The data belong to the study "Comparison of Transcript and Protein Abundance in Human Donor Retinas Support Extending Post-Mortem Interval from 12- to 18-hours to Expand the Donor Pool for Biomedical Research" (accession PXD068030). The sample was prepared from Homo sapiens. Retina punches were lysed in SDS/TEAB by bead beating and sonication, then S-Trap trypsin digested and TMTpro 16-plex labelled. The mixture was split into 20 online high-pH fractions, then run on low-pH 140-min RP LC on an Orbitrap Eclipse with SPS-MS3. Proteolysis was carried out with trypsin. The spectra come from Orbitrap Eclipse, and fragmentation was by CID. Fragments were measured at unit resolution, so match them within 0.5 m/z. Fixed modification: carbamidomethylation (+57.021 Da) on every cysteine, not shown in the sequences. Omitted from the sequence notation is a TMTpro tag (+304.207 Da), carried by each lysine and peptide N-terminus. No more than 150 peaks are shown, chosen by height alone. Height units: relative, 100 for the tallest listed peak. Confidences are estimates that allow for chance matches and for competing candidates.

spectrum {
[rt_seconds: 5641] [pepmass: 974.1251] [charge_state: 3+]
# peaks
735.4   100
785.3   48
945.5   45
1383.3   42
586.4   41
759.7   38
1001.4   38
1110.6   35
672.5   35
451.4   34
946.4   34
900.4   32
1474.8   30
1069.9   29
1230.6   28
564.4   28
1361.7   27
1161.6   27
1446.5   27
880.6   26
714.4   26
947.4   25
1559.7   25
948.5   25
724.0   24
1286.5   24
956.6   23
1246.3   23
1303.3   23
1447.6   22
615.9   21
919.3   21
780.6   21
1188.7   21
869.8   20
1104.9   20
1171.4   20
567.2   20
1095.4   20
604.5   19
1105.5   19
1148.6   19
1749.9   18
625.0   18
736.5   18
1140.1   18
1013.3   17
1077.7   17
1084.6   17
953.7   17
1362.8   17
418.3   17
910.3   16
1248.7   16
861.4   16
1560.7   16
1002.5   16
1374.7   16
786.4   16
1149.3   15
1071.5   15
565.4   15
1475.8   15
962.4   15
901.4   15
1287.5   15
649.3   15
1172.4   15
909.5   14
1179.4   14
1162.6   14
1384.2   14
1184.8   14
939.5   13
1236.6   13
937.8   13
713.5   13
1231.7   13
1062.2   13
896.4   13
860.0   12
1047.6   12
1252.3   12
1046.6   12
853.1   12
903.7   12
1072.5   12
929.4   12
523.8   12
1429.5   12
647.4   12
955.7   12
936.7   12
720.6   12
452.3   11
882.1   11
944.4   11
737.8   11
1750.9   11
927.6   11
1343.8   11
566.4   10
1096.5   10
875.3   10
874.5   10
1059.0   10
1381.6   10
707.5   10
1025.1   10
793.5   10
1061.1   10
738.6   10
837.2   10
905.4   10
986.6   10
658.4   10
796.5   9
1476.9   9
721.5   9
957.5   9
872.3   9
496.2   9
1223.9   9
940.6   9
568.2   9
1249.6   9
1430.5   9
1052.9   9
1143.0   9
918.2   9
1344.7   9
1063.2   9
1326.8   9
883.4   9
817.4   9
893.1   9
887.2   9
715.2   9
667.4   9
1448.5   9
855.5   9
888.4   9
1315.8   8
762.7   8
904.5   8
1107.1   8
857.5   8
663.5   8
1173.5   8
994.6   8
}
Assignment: IGEMPLTDSILCDGLTDAFHNCH
Est. probability: 99%
Mods: only the fixed ones
Molecular formula: C118[13C]7H195N31[15N]2O41S3
Theoretical neutral mass: 2919.3526 Da
Explained intensity: 41%
Protein match: Acetyl-CoA acetyltransferase, cytosolic (ACAT2, Q9BWD1)
Location: 137-159
Order taken from the database: G2-M4, P5-L6, G14-L15
Fragment ions:
ion	m/z
b1+	418.3
y4+	567.2
y4+ M+1	568.2
b3-H2O+ or y10++	586.4
y5+	714.4
y5+ M+1	715.2
b4+	735.4
b4+ M+1	736.5
y13++	780.6
y6+	785.3
y6+ M+1	786.4
y15++	880.6
y7+	900.4
y7+ M+1	901.4
b6+	945.5
b6+ M+1	946.4
y8+	1001.4
y8+ M+1	1002.5
b7+	1046.6
b8+	1161.6
b8+ M+1	1162.6
y10+	1171.4
y10+ M+1	1172.4
b9-H2O+	1230.6
b9-H2O+ M+1	1231.7
b20++	1246.3
b9+	1248.7
b9+ M+1	1249.6
y22++	1252.3
y11+	1286.5
y11+ M+1	1287.5
b21++	1303.3
b10+	1361.7
b10+ M+1	1362.8
b22++	1383.3
y12+	1446.5
y12+ M+1	1447.6
b11+	1474.8
b11+ M+1	1475.8
y13+	1559.7
y13+ M+1	1560.7
b13+	1749.9
b13+ M+1	1750.9